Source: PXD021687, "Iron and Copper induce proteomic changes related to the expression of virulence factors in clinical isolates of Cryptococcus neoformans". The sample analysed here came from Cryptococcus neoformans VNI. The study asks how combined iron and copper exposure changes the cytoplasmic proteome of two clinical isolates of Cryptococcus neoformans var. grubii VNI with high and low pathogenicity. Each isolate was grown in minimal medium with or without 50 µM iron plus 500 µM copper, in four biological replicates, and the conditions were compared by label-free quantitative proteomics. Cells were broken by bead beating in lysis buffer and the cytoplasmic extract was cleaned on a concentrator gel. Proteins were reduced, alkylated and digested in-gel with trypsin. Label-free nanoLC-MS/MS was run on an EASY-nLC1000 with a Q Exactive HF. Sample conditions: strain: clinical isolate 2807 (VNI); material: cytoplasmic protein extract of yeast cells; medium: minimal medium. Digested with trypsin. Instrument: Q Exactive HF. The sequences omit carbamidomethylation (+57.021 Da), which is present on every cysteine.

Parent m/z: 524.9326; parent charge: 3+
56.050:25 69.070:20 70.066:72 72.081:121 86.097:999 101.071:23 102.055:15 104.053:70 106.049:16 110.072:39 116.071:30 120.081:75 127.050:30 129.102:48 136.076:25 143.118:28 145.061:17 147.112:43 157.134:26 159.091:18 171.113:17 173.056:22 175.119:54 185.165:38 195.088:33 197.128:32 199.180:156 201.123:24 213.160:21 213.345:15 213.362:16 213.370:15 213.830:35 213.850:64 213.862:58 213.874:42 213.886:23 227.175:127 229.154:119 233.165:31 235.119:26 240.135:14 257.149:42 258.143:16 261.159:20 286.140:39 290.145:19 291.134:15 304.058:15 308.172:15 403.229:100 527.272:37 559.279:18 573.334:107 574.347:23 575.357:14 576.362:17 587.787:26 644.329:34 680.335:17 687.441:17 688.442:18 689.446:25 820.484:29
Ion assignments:
mz,ion
175.119,y1
290.145,y2
403.229,y3
573.334,y5
559.279,y9++
587.787,y10++
644.329,y11++
173.056,b2
286.140,b3
145.061,a2
258.143,a3
143.118,internal LG-CO
171.113,internal LG
195.088,internal GH
199.180,internal IL-CO
227.175,internal IL
308.172,internal LGH
86.097,immonium L/I
102.055,immonium E
104.053,immonium M
110.072,immonium H
120.081,immonium F
Proposed peptide: GDILGHEFMGIIDR [99%]
Chemical formula: C69H109N19O21S | Precursor mass error: -0.4 ppm | Share of listed intensity explained: 60% | Bonds covered: 8 of 13 | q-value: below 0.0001 | Source protein: Uncharacterized protein (CNAG_06169, J9VYB5) | Location: 86-99 | Taxon: Cryptococcus neoformans